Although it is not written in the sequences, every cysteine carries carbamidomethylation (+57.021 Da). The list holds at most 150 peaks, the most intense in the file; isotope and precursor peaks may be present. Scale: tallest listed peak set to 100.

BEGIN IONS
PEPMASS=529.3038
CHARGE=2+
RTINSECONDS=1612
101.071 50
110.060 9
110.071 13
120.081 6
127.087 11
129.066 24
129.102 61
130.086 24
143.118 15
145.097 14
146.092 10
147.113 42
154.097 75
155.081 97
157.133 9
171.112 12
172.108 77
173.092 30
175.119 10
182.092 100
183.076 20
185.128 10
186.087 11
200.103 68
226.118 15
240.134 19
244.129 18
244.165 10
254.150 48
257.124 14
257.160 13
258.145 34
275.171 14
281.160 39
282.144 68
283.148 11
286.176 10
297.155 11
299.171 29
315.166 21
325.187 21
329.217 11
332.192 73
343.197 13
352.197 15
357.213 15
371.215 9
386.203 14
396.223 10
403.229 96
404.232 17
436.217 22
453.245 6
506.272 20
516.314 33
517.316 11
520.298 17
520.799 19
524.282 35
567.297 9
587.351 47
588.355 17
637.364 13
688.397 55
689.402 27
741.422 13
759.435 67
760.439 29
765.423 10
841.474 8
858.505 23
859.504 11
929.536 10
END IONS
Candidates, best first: {"QAVATAIAGQK": "99%"}
Mods: none; Chemical formula: C45H80N14O15; Theoretical neutral mass: 1056.5928 Da; Mass error: +0.3 ppm; Intensity explained: 84%; Backbone bonds with an ion: 10 of 10; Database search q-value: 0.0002; From protein: Membrane-associated 30 kD protein-like (Synpcc7942_0794, Q31Q43); Residues: 45-55; Taxon: Synechococcus elongatus; Neutral mass: 1056.593 Da; Stretches of unproven order: none
Marked peaks:
101.07  a1+
129.07  AG internal
129.10  y1-H2O+
130.09  y1-NH3+
143.12  AV-CO internal
145.10  AT-CO internal
147.11  y1+
155.08  AT-H2O internal
157.13  AI-CO internal
171.11  AV internal
172.11  a2+
173.09  AT internal
182.09  b2-H2O+
183.08  b2-NH3+
185.13  AI internal
186.09  GQ internal
200.10  b2+
226.12  ATA-H2O internal
244.13  ATA internal
257.12  AGQ internal
257.16  y2-H2O+
258.15  y2-NH3+
275.17  y2+
281.16  b3-H2O+
282.14  b3-NH3+
283.15  b3-NH3+ isotope
286.18  TAI internal
299.17  b3+
315.17  y3-NH3+
332.19  y3+
343.20  AVAT internal
352.20  b4-H2O+
357.21  ATAI internal
371.22  y8-H2O++
386.20  y4-NH3+
403.23  y4+
404.23  y4+ isotope
453.25  b5-H2O+
516.31  y5+
517.32  y5+ isotope
520.30  parent-H2O++
520.80  parent-H2O++ isotope
524.28  b6-H2O+
587.35  y6+
588.36  y6+ isotope
637.36  b7-H2O+
688.40  y7+
689.40  y7+ isotope
741.42  y8-H2O+
759.44  y8+
760.44  y8+ isotope
765.42  b9-H2O+
841.47  y9-NH3+
858.51  y9+
859.50  y9+ isotope
929.54  y10+

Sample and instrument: Species sampled: Synechococcus elongatus PCC 7942 = FACHB-805. The sample was digested using trypsin. Acquired on Q Exactive.